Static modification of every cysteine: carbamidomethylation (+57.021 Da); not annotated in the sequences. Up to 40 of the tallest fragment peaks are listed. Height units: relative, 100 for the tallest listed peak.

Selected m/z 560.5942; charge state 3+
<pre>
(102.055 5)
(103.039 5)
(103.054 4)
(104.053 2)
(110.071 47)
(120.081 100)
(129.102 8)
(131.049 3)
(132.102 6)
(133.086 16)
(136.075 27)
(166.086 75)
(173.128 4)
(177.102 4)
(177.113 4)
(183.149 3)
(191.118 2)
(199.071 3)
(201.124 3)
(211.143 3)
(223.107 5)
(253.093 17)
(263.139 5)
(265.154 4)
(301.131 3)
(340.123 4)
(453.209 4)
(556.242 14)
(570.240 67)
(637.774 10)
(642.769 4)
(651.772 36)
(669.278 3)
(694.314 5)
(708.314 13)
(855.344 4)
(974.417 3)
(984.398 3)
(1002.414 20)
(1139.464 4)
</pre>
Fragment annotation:
- 120.081: immonium F
- 166.086: y1+
- 570.240: b10++
- 110.071: immonium H
- 651.772: b11++
- 136.075: immonium Y
- 1002.414: b9+
- 253.093: b2+
- 708.314: b12++
- 102.055: immonium E
- 265.154: y2+
- 340.123: b3+
- 453.209: b4+
- 855.344: b8+
- 173.128: int SI-CO
- 642.769: b11-H2O++
- 1139.464: b10+
- 669.278: b6+
- 201.124: int SI
- 974.417: a9+
- 984.398: b9-H2O+
- 301.131: int HY
Proposed peptide: HDSISEEGFHYLVF
Confidence: very high
Not ruled out: n/a
Modified residues: none
Chemical formula: C78H106N18O24
Calculated mass: 1678.7627 Da
Share of listed intensity explained: 81%
Backbone bonds with an ion: 10 of 13
Observed mass: 1678.761 Da
Residues whose order the peaks leave open: H1-D2, S5-E6, E7-G8

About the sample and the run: Sample organism: Homo sapiens. Experimental condition: material: prefrontal cortex, sarkosyl-insoluble filament extract; clinical group: FTLD-TDP type C; extract: sarkosyl-insoluble, chymotrypsin digest; fraction: 4. Enzymatic digestion was performed using chymotrypsin. Instrument used: Q Exactive Plus. Fragmentation used: HCD.